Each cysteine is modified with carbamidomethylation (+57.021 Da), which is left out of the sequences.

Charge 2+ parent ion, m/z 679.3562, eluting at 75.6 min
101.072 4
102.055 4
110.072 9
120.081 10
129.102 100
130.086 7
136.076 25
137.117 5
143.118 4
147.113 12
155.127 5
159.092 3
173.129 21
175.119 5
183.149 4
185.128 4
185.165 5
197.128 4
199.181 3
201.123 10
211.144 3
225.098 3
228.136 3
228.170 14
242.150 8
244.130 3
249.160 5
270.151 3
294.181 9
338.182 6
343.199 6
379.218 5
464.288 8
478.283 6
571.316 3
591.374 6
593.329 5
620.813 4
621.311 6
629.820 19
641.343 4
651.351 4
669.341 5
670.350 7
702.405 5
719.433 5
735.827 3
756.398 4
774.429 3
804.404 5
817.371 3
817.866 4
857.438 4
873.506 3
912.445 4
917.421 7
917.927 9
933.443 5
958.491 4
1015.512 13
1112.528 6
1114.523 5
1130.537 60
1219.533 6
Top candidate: VKN[Deamidated]GTTYEGIFK (0.99)
Modified residues: deamidation on N3
Elemental formula: C62H96N14O20
Matched intensity: 61%
Protein match: Ataxin-2-like protein (ATXN2L, Q8WWM7)
Order not fixed by the main ion series: G9-I10
Assigned peaks:
102.055	imm E
120.081	imm F
129.102	y(1)-18
130.086	y(1)-17
136.076	imm Y
147.113	y(1)
211.144	b(2)-17
228.170	b(2)
244.130	internal-KN[Deamidated]
294.181	y(2)
343.199	b(3)
464.288	y(4)
593.329	y(5)
620.813	y(11)-18^2
621.311	y(11)-17^2
629.820	y(11)^2
670.350	precursor-18^2
756.398	y(6)
857.438	y(7)
958.491	y(8)
1015.512	y(9)
1112.528	y(10)-18
1130.537	y(10)

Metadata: The specimen is from Homo sapiens. Experimental condition: material: prostate tissue, FFPE radical prostatectomy; extract: whole cell protein extract, FASP digest; method: super-SILAC spike-in, SAX fractionation, Q Exactive. Enzyme: trypsin. Fragmentation: HCD.